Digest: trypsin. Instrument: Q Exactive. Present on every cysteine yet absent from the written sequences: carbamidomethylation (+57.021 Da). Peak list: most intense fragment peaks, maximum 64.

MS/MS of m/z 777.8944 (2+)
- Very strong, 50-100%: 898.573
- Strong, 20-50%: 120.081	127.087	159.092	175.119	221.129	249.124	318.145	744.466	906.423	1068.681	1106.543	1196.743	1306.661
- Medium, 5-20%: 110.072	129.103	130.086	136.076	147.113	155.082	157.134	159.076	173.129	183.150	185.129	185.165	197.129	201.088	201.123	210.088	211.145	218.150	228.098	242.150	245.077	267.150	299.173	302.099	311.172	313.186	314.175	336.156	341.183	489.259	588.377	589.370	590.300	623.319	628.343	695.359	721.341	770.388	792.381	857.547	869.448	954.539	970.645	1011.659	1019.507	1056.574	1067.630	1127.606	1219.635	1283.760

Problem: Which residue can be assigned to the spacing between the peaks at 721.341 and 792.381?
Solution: The match is alanine (A): gap 71.040, residue mass 71.037.

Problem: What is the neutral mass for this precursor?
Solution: Neutral mass = 2 × (m/z − 1.00728) = 1553.774 Da.

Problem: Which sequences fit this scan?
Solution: TFSISLNAMTWAGR
How sure: 99%

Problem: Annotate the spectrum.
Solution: 120.081 (Imm-F), 159.092 (Imm-W), 175.119 (y1), 221.129 (a2), 249.124 (b2), 299.173 (LNA internal), 318.145 (b3-H2O), 336.156 (b3), 489.259 (y4), 590.300 (y5), 721.341 (y6), 792.381 (y7), 906.423 (y8), 1019.507 (y9), 1106.543 (y10), 1219.635 (y11), 1306.661 (y12)
Apparently also in the isolation window: GTSLQGLPVIVLTTR, charge 2, m/z 777.97; its peaks: 159.076 (b2), 589.370 (y5), 898.573 (y8), 1011.659 (y9), 1068.681 (y10), 1196.743 (y11)